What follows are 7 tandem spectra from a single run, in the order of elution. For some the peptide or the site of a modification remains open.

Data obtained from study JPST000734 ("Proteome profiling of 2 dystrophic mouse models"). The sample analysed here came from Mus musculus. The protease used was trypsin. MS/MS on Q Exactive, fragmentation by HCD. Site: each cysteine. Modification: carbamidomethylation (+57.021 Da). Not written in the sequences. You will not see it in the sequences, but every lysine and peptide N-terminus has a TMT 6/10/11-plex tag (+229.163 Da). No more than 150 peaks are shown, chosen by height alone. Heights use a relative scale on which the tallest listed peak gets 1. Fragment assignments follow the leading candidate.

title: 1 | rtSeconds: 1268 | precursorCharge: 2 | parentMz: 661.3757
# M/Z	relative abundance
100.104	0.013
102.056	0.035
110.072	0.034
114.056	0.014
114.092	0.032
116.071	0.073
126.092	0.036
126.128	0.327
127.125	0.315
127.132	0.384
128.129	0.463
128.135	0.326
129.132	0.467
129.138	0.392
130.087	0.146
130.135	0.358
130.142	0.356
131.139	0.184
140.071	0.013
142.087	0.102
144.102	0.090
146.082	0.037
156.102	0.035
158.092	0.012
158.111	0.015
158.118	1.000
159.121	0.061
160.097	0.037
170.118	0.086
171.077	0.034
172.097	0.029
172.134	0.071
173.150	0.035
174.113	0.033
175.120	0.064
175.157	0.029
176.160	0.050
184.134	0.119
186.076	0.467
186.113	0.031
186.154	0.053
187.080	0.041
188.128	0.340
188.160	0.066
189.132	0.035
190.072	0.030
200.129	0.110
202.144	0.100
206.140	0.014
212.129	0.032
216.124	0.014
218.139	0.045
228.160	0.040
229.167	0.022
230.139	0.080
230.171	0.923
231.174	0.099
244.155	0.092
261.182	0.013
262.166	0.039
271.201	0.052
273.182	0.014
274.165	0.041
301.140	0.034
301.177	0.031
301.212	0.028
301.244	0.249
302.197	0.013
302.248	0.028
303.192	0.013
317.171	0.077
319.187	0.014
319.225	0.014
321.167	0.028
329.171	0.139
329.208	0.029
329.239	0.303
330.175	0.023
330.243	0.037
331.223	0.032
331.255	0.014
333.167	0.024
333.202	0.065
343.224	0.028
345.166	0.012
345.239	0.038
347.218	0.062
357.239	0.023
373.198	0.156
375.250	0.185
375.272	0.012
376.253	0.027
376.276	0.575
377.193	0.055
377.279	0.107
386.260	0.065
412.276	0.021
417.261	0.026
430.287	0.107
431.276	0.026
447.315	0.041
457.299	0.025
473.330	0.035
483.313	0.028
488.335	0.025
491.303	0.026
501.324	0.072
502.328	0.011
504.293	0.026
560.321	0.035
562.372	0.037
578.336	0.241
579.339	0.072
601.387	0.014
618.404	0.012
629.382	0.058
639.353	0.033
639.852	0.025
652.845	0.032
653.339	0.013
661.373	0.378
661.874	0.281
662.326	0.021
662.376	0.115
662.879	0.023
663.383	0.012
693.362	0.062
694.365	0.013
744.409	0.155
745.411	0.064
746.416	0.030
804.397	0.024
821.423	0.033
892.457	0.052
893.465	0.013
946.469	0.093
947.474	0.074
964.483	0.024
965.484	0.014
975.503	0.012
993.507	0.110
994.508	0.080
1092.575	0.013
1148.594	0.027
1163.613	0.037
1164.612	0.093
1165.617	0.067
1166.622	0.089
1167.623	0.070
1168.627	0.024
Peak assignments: [(126.128, "tag reporter"), (127.125, "tag reporter"), (127.132, "tag reporter"), (128.129, "tag reporter"), (128.135, "tag reporter"), (129.132, "tag reporter"), (129.138, "tag reporter"), (130.135, "tag reporter"), (130.142, "tag reporter"), (131.139, "tag reporter"), (230.171, "tag ion"), (231.174, "tag ion iso1"), (301.244, "a1"), (302.248, "a1 iso1"), (329.239, "b1"), (330.243, "b1 iso1"), (376.276, "y1"), (377.279, "y1 iso1"), (412.276, "b2-H2O"), (430.287, "b2"), (473.330, "a3"), (483.313, "b3-H2O"), (491.303, "y2"), (501.324, "b3"), (502.328, "b3 iso1"), (560.321, "y3-H2O"), (578.336, "y3"), (579.339, "y3 iso1"), (601.387, "a4"), (629.382, "b4"), (661.373, "precursor^2+"), (661.874, "precursor^2+ iso1"), (662.376, "precursor^2+ iso2"), (662.879, "precursor^2+ iso3"), (693.362, "y4"), (694.365, "y4 iso1"), (744.409, "b5"), (745.411, "b5 iso1"), (746.416, "b5 iso2"), (804.397, "y5-NH3"), (821.423, "y5"), (892.457, "y6"), (893.465, "y6 iso1"), (946.469, "b7"), (947.474, "b7 iso1"), (975.503, "y7-H2O"), (993.507, "y7"), (994.508, "y7 iso1")]
Match: VTAQN[Deamidated]SDK, 99%

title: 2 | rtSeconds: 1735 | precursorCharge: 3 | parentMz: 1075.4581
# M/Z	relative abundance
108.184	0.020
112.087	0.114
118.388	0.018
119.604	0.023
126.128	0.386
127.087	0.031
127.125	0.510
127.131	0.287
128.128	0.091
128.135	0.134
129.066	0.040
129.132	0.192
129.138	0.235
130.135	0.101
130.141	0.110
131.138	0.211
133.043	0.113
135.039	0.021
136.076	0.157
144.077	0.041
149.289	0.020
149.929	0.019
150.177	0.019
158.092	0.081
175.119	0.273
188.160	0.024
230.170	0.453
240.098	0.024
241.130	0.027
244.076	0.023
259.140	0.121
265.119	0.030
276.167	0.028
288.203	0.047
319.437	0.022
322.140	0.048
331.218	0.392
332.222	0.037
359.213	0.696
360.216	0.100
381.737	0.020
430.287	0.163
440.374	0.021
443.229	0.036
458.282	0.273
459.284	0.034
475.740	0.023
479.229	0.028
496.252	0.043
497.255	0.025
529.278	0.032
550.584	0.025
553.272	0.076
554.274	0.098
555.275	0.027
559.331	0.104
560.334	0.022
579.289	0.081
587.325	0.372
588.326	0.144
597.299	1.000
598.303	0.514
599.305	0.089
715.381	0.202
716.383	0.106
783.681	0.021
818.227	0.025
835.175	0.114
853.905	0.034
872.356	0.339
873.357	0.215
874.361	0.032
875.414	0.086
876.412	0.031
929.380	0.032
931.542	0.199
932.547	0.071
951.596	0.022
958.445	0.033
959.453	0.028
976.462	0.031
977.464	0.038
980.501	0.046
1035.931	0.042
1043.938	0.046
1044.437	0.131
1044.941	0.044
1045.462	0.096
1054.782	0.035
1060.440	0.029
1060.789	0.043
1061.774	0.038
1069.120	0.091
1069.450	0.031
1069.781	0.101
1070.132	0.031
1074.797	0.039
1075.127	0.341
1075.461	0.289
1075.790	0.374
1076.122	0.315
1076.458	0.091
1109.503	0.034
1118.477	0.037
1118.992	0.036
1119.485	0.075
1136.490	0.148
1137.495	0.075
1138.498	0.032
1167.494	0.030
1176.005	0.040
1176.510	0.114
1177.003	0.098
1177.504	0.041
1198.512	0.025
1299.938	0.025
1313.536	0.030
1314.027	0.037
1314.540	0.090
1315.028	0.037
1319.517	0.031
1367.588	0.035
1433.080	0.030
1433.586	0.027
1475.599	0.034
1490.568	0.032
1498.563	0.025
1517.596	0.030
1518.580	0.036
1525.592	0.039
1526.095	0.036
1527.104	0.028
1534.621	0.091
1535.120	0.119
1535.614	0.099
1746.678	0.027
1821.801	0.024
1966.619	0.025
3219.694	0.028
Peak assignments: [(112.087, "Imm-R-NH3"), (126.128, "tag reporter"), (127.125, "tag reporter"), (127.131, "tag reporter"), (128.128, "tag reporter"), (128.135, "tag reporter"), (129.132, "tag reporter"), (129.138, "tag reporter"), (130.135, "tag reporter"), (130.141, "tag reporter"), (131.138, "tag reporter"), (133.043, "Imm-C(cam)"), (136.076, "Imm-Y"), (158.092, "y1-NH3"), (175.119, "y1"), (230.170, "tag ion"), (259.140, "y2-NH3"), (265.119, "internal YT"), (276.167, "y2"), (322.140, "internal TGY"), (331.218, "a1"), (332.222, "a1 iso1"), (359.213, "b1"), (360.216, "b1 iso1"), (430.287, "a2"), (458.282, "b2"), (459.284, "b2 iso1"), (479.229, "y4-NH3"), (496.252, "y4"), (497.255, "y4 iso1"), (559.331, "a3"), (560.334, "a3 iso1"), (579.289, "y5-H2O"), (587.325, "b3"), (588.326, "b3 iso1"), (597.299, "y5"), (598.303, "y5 iso1"), (599.305, "y5 iso2"), (715.381, "b4"), (716.383, "b4 iso1"), (872.356, "y7"), (873.357, "y7 iso1"), (874.361, "y7 iso2"), (875.414, "b5"), (876.412, "b5 iso1"), (958.445, "b6-H2O"), (959.453, "b6-H2O iso1"), (976.462, "b6"), (977.464, "b6 iso1"), (1043.938, "y18^2+"), (1044.437, "y18^2+ iso1"), (1044.941, "y18^2+ iso2"), (1045.462, "b16-H2O^2+"), (1069.120, "precursor-NH3^3+"), (1069.450, "precursor-NH3^3+ iso1"), (1069.781, "precursor-NH3^3+ iso2"), (1074.797, "precursor^3+"), (1075.127, "precursor^3+ iso1"), (1075.461, "precursor^3+ iso2"), (1075.790, "precursor^3+ iso3"), (1136.490, "b7"), (1137.495, "b7 iso1"), (1138.498, "b7 iso2"), (1167.494, "b18-NH3^2+"), (1176.005, "b18^2+"), (1176.510, "b18^2+ iso1"), (1177.003, "b18^2+ iso2"), (1177.504, "b18^2+ iso3"), (1313.536, "b20^2+"), (1314.027, "b20^2+ iso1"), (1314.540, "b20^2+ iso2"), (1498.563, "y13-H2O")]
Match: EVEQCTCPPGYRGPSCQDCDTGYTR at M+2, 95%

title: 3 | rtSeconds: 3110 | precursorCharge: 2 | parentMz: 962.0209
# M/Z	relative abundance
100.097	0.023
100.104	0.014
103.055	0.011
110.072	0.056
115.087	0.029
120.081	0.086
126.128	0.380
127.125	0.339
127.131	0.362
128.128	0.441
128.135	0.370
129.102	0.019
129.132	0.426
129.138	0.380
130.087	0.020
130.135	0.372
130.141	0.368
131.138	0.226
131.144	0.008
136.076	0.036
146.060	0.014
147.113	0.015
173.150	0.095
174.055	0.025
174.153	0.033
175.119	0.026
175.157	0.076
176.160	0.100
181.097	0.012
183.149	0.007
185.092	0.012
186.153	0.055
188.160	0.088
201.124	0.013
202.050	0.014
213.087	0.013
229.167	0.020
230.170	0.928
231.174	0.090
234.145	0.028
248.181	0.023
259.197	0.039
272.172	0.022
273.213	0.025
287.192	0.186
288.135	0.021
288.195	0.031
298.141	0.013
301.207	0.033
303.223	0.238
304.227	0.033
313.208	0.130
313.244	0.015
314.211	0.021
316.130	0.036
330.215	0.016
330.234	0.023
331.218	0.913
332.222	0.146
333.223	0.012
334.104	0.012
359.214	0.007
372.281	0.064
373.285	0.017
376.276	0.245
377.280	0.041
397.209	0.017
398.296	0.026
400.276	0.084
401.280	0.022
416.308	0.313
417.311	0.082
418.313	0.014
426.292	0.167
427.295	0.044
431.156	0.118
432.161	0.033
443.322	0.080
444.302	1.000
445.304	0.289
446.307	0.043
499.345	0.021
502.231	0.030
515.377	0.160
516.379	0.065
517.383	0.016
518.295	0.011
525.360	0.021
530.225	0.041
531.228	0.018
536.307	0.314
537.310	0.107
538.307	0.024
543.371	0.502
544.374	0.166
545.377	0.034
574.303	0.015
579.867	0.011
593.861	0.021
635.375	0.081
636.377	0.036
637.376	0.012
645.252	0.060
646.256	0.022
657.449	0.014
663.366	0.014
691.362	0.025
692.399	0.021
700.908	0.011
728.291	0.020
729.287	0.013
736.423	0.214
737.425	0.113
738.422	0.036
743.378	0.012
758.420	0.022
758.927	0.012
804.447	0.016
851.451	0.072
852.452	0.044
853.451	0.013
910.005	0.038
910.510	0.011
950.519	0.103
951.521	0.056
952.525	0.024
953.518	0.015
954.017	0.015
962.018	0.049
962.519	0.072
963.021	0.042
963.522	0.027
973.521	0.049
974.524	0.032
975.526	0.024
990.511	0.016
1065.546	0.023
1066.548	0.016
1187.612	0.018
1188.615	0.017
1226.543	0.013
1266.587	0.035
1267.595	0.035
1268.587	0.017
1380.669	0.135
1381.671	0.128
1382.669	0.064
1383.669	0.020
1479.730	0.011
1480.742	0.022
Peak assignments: [(126.128, "tag reporter"), (127.125, "tag reporter"), (127.131, "tag reporter"), (128.128, "tag reporter"), (128.135, "tag reporter"), (129.132, "tag reporter"), (129.138, "tag reporter"), (130.135, "tag reporter"), (130.141, "tag reporter"), (131.138, "tag reporter"), (131.144, "tag reporter"), (201.124, "internal TV"), (230.170, "tag ion"), (231.174, "tag ion iso1"), (288.135, "internal PW[Dioxidation]-CO"), (303.223, "a1"), (304.227, "a1 iso1"), (316.130, "internal PW[Dioxidation]"), (331.218, "b1"), (332.222, "b1 iso1"), (333.223, "b1 iso2"), (334.104, "internal W[Dioxidation]D"), (376.276, "y1"), (377.280, "y1 iso1"), (416.308, "a2"), (417.311, "a2 iso1"), (418.313, "a2 iso2"), (426.292, "b2-H2O"), (427.295, "b2-H2O iso1"), (431.156, "internal PW[Dioxidation]D"), (432.161, "internal PW[Dioxidation]D iso1"), (444.302, "b2"), (445.304, "b2 iso1"), (446.307, "b2 iso2"), (515.377, "a3"), (516.379, "a3 iso1"), (517.383, "a3 iso2"), (518.295, "y2-H2O"), (525.360, "b3-H2O"), (530.225, "internal VPW[Dioxidation]D"), (531.228, "internal VPW[Dioxidation]D iso1"), (536.307, "y2"), (537.310, "y2 iso1"), (543.371, "b3"), (544.374, "b3 iso1"), (545.377, "b3 iso2"), (635.375, "y3"), (636.377, "y3 iso1"), (637.376, "y3 iso2"), (645.252, "internal PW[Dioxidation]DVD"), (646.256, "internal PW[Dioxidation]DVD iso1"), (736.423, "y4"), (737.425, "y4 iso1"), (738.422, "y4 iso2"), (851.451, "y5"), (852.452, "y5 iso1"), (853.451, "y5 iso2"), (950.519, "y6"), (951.521, "y6 iso1"), (952.525, "y6 iso2"), (962.018, "precursor^2+"), (962.519, "precursor^2+ iso1"), (963.021, "precursor^2+ iso2"), (963.522, "precursor^2+ iso3"), (973.521, "b6"), (974.524, "b6 iso1"), (975.526, "b6 iso2"), (1065.546, "y7"), (1066.548, "y7 iso1"), (1187.612, "b8"), (1188.615, "b8 iso1"), (1266.587, "y8-NH3"), (1267.595, "y8-NH3 iso1"), (1380.669, "y9"), (1381.671, "y9 iso1"), (1382.669, "y9 iso2"), (1383.669, "y9 iso3"), (1479.730, "y10")]
Match: TIVPW[Dioxidation]DVDTVCK, 90%

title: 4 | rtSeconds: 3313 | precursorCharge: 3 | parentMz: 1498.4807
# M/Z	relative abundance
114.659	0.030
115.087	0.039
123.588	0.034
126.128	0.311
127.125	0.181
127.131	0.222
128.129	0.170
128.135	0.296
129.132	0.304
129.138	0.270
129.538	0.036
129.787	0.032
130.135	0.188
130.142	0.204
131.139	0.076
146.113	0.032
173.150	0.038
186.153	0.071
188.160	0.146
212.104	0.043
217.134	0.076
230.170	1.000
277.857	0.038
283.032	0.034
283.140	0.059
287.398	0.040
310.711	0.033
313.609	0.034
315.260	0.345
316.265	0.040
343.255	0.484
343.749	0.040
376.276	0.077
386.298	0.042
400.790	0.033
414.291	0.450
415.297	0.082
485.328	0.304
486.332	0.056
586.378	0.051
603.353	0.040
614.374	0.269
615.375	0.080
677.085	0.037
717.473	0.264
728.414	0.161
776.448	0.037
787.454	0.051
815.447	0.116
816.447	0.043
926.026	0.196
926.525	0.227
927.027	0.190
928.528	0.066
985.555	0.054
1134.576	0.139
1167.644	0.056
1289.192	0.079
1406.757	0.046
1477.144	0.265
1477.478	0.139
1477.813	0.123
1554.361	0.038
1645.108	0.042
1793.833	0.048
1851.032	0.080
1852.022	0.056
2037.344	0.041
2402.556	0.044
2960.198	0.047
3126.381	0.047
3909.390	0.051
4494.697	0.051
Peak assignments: [(126.128, "tag reporter"), (127.125, "tag reporter"), (127.131, "tag reporter"), (128.129, "tag reporter"), (128.135, "tag reporter"), (129.132, "tag reporter"), (129.138, "tag reporter"), (130.135, "tag reporter"), (130.142, "tag reporter"), (131.139, "tag reporter"), (212.104, "internal PN"), (230.170, "tag ion"), (283.140, "internal PNA"), (315.260, "a1"), (316.265, "a1 iso1"), (343.255, "b1"), (376.276, "y1"), (386.298, "a2"), (414.291, "b2"), (415.297, "b2 iso1"), (485.328, "b3"), (486.332, "b3 iso1"), (586.378, "y3-H2O"), (614.374, "b4"), (615.375, "b4 iso1"), (717.473, "y4"), (728.414, "b5"), (787.454, "a6"), (815.447, "b6"), (816.447, "b6 iso1"), (926.026, "y14^2+"), (926.525, "y14^2+ iso1"), (927.027, "y14^2+ iso2"), (928.528, "b7"), (985.555, "b8"), (1851.032, "y14"), (1852.022, "y14 iso1")]
Match: IAAENSIGM[Oxidation]GPFVETPNALVIRDPITVPERPEDLEVK at M+2, 70%; IAAENSIGM[Oxidation]GPFVETPN[Deamidated]ALVIRDPITVPERPEDLEVK at M+1, 10%; IAAENSIGMGP[Oxidation]FVETPNALVIRDPITVPERPEDLEVK at M+2, 5%; IAAENSIGMGPFVETP[Oxidation]NALVIRDPITVPERPEDLEVK at M+2, 5%

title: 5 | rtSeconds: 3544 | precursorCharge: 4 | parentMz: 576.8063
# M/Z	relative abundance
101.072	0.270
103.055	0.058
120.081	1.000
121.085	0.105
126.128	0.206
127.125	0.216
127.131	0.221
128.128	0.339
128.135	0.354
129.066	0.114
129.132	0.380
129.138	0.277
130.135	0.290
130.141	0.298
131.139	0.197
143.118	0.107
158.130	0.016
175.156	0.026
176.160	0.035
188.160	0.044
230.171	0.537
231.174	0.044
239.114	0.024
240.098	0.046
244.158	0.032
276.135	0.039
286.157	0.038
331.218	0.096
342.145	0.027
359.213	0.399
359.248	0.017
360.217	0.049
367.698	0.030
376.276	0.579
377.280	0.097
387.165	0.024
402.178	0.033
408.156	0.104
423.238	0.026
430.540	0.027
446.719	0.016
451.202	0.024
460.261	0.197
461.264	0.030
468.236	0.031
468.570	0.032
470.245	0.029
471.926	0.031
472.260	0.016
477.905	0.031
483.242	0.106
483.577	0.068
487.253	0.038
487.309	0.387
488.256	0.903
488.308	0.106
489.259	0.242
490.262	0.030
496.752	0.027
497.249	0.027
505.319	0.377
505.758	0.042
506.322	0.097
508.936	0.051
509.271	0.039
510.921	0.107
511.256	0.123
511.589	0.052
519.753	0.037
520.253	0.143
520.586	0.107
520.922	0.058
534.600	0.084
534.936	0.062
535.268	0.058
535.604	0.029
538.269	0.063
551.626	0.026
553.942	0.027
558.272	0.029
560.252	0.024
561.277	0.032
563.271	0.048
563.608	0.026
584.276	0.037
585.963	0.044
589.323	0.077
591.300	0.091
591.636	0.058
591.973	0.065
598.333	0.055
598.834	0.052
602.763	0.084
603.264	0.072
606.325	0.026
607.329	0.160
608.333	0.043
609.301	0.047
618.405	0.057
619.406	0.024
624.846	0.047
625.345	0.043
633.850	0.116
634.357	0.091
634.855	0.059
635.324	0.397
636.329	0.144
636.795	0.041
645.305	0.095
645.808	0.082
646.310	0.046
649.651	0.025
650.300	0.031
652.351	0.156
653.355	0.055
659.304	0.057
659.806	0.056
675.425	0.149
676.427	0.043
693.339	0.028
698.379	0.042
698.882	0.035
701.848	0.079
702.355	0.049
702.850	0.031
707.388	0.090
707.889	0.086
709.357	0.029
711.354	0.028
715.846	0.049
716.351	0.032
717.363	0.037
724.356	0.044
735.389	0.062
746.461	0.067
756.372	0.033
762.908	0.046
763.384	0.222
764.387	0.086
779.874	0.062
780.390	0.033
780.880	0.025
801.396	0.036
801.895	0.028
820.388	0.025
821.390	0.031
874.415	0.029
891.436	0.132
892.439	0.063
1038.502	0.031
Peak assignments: nothing assigned
Match: no reliable match

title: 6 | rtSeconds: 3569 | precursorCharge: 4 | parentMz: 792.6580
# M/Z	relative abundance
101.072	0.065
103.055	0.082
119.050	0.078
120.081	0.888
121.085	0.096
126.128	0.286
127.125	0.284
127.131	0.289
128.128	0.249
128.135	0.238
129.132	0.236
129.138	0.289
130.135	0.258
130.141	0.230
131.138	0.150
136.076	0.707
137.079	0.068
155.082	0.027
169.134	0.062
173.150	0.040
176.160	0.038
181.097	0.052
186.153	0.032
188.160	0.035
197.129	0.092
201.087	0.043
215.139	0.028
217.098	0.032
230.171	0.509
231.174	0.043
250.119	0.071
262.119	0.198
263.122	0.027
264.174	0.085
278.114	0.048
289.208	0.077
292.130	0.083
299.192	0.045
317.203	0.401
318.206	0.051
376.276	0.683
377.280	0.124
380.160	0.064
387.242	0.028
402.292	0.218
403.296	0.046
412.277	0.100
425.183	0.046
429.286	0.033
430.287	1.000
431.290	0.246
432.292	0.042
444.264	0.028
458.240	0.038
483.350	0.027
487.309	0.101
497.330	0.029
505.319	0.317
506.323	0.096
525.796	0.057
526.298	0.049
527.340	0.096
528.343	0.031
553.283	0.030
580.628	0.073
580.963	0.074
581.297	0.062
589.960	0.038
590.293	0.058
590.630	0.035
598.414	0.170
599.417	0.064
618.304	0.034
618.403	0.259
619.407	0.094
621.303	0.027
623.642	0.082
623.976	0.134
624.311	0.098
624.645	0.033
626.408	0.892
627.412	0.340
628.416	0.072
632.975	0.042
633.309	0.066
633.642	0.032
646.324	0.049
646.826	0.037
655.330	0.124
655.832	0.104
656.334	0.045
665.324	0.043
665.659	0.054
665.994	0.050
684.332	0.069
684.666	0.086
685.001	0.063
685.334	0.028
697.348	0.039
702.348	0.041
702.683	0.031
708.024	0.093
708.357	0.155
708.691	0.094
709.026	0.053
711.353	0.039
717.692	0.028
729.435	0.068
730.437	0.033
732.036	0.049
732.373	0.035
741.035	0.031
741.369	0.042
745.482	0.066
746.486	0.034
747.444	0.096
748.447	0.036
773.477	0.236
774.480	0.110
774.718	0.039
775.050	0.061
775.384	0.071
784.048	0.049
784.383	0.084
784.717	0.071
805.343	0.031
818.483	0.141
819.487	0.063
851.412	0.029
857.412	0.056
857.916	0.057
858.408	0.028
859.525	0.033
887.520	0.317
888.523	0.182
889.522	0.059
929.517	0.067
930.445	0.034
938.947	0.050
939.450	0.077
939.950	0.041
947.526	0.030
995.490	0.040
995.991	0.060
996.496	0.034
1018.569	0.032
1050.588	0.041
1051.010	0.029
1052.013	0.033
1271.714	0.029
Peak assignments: [(101.072, "Imm-Q"), (120.081, "Imm-F"), (121.085, "Imm-F iso1"), (126.128, "tag reporter"), (127.125, "tag reporter"), (127.131, "tag reporter"), (128.128, "tag reporter"), (128.135, "tag reporter"), (129.132, "tag reporter"), (129.138, "tag reporter"), (130.135, "tag reporter"), (130.141, "tag reporter"), (131.138, "tag reporter"), (136.076, "Imm-Y"), (137.079, "Imm-Y iso1"), (155.082, "internal PG"), (169.134, "internal PV-CO"), (197.129, "internal PV"), (201.087, "internal AE"), (230.171, "tag ion"), (231.174, "tag ion iso1"), (250.119, "internal NY-CO"), (262.119, "internal FN"), (263.122, "internal FN iso1"), (278.114, "internal NY"), (289.208, "a1"), (292.130, "internal YQ"), (317.203, "b1"), (318.206, "b1 iso1"), (376.276, "y1"), (377.280, "y1 iso1"), (402.292, "a2"), (403.296, "a2 iso1"), (412.277, "b2-H2O"), (425.183, "internal FNY"), (430.287, "b2"), (431.290, "b2 iso1"), (432.292, "b2 iso2"), (458.240, "internal PVFN"), (487.309, "y2-H2O"), (505.319, "y2"), (506.323, "y2 iso1"), (527.340, "b3"), (528.343, "b3 iso1"), (598.414, "a4"), (599.417, "a4 iso1"), (618.403, "y3"), (619.407, "y3 iso1"), (621.303, "internal PVFNY"), (626.408, "b4"), (627.412, "b4 iso1"), (628.416, "b4 iso2"), (685.334, "y21^4+"), (729.435, "y4-H2O"), (730.437, "y4-H2O iso1"), (745.482, "a5"), (746.486, "a5 iso1"), (747.444, "y4"), (748.447, "y4 iso1"), (773.477, "b5"), (774.480, "b5 iso1"), (818.483, "y5"), (819.487, "y5 iso1"), (857.412, "y13^2+"), (857.916, "y13^2+ iso1"), (859.525, "a6"), (887.520, "b6"), (888.523, "b6 iso1"), (889.522, "b6 iso2"), (929.517, "y6-H2O"), (938.947, "y14^2+"), (939.450, "y14^2+ iso1"), (939.950, "y14^2+ iso2"), (947.526, "y6"), (995.490, "y15^2+"), (995.991, "y15^2+ iso1"), (996.496, "y15^2+ iso2"), (1018.569, "y7"), (1050.588, "b7"), (1051.010, "y16-NH3^2+"), (1271.714, "y10")]
Match: SIPVFNYQLYFQEPGVAEAELEK with a calcium ion in place of two protons (+37.947 Da); the site is not settled, 90%

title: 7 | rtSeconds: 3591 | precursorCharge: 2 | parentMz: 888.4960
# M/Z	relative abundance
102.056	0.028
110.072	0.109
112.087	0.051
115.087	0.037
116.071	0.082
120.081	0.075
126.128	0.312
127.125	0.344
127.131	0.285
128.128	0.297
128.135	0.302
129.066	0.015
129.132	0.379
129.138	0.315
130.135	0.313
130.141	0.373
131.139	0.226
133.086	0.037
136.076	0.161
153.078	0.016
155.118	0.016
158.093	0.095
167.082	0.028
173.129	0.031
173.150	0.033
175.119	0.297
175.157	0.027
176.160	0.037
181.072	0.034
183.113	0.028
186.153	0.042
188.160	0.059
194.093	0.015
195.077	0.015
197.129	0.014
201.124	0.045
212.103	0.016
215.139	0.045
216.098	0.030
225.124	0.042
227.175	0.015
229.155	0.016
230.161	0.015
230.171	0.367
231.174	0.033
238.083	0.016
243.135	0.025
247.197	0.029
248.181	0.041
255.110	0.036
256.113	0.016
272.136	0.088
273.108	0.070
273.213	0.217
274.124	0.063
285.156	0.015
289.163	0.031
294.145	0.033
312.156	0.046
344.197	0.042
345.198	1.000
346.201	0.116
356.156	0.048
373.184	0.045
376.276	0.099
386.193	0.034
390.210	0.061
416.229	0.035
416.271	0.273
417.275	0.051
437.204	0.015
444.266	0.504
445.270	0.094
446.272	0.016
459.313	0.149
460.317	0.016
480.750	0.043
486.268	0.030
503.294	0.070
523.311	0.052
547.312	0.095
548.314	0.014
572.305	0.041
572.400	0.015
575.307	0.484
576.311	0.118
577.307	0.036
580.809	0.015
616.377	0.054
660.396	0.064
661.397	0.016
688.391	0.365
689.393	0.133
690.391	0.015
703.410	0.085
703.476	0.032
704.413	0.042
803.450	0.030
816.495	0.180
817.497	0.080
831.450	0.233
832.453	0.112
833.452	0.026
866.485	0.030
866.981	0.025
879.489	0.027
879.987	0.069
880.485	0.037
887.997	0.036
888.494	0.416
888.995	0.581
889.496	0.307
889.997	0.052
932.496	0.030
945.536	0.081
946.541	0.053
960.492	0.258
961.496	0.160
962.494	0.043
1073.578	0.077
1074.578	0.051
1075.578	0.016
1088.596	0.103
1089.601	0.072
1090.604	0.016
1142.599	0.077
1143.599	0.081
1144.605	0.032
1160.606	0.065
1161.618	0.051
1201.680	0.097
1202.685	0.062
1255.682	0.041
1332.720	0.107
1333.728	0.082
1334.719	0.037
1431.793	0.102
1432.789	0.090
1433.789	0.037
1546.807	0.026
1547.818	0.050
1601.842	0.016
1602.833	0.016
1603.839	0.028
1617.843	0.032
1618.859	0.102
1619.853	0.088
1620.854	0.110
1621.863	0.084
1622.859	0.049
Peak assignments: [(102.056, "Imm-E"), (112.087, "Imm-R-NH3"), (126.128, "tag reporter"), (127.125, "tag reporter"), (127.131, "tag reporter"), (128.128, "tag reporter"), (128.135, "tag reporter"), (129.132, "tag reporter"), (129.138, "tag reporter"), (130.135, "tag reporter"), (130.141, "tag reporter"), (131.139, "tag reporter"), (158.093, "y1-NH3"), (173.129, "internal LS-CO"), (175.119, "y1"), (183.113, "internal LS-H2O"), (197.129, "internal LT-H2O"), (201.124, "internal LS"), (215.139, "internal LT"), (216.098, "internal TN"), (225.124, "internal EL-H2O"), (227.175, "internal LL"), (230.171, "tag ion"), (231.174, "tag ion iso1"), (243.135, "internal EL"), (272.136, "y2-NH3"), (273.108, "internal E[Methyl]E"), (289.163, "y2"), (345.198, "b1"), (346.201, "b1 iso1"), (373.184, "y3-NH3"), (386.193, "internal LE[Methyl]E"), (390.210, "y3"), (416.271, "a2"), (417.275, "a2 iso1"), (444.266, "b2"), (445.270, "b2 iso1"), (446.272, "b2 iso2"), (486.268, "y4-NH3"), (503.294, "y4"), (547.312, "a3"), (548.314, "a3 iso1"), (575.307, "b3"), (576.311, "b3 iso1"), (616.377, "y5"), (660.396, "a4"), (661.397, "a4 iso1"), (688.391, "b4"), (689.393, "b4 iso1"), (690.391, "b4 iso2"), (703.410, "y6"), (704.413, "y6 iso1"), (803.450, "a5"), (816.495, "y7"), (817.497, "y7 iso1"), (831.450, "b5"), (832.453, "b5 iso1"), (833.452, "b5 iso2"), (879.489, "precursor-H2O^2+"), (879.987, "precursor-NH3^2+"), (880.485, "precursor-NH3^2+ iso1"), (888.494, "precursor^2+"), (888.995, "precursor^2+ iso1"), (889.496, "precursor^2+ iso2"), (889.997, "precursor^2+ iso3"), (932.496, "a6"), (945.536, "y8"), (946.541, "y8 iso1"), (960.492, "b6"), (961.496, "b6 iso1"), (962.494, "b6 iso2"), (1073.578, "b7"), (1074.578, "b7 iso1"), (1075.578, "b7 iso2"), (1088.596, "y9"), (1089.601, "y9 iso1"), (1090.604, "y9 iso2"), (1142.599, "b8-H2O"), (1143.599, "b8-H2O iso1"), (1144.605, "b8-H2O iso2"), (1160.606, "b8"), (1161.618, "b8 iso1"), (1201.680, "y10"), (1202.685, "y10 iso1"), (1255.682, "b9-H2O"), (1332.720, "y11"), (1333.728, "y11 iso1"), (1431.793, "y12"), (1432.789, "y12 iso1"), (1433.789, "y12 iso2")]
Match: DVMLE[Methyl]ELSLLTNR, 90%